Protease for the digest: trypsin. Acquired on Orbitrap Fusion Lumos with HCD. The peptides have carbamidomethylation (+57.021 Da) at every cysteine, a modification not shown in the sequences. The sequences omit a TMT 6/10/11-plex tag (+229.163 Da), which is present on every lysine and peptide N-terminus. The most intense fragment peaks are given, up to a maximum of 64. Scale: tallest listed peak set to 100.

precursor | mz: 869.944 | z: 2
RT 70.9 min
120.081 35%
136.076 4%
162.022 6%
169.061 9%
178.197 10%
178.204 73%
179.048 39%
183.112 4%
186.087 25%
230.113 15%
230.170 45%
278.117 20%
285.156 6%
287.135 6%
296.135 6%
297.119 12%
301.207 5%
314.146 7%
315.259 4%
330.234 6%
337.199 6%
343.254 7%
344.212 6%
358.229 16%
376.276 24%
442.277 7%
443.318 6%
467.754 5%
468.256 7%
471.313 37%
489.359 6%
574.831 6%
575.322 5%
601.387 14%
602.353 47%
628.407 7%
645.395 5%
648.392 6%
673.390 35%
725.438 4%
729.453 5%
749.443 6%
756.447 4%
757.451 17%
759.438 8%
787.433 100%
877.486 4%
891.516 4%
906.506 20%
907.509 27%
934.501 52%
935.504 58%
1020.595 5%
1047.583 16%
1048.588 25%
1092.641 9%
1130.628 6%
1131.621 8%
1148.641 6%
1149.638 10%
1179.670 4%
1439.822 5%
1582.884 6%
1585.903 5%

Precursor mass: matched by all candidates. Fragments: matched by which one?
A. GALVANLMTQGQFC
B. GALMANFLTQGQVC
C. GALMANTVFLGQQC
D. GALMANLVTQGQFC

B: GALMANFLTQGQVC. Ion types: b and y; matched: 3 for A, 10 for B, 6 for C and 6 for D.

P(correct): 0.99
What each peak is: 120.08 (imm. F), 179.05 (y(1)), 186.09 (internal-AN), 230.11 (internal-TQ), 230.17 (tag ion), 278.12 (y(2)), 285.16 (internal-GQV), 287.14 (internal-TQG), 314.15 (internal-QGQ), 330.23 (a(2)), 358.23 (b(2)), 443.32 (a(3)), 471.31 (b(3)), 602.35 (b(4)), 645.40 (a(5)), 673.39 (b(5)), 759.44 (a(6)), 787.43 (b(6)), 906.51 (a(7)), 934.50 (b(7)), 935.50 (b(7) 13C), 1047.58 (b(8)), 1130.63 (b(9)-H2O), 1131.62 (b(9)-H2O 13C), 1148.64 (b(9))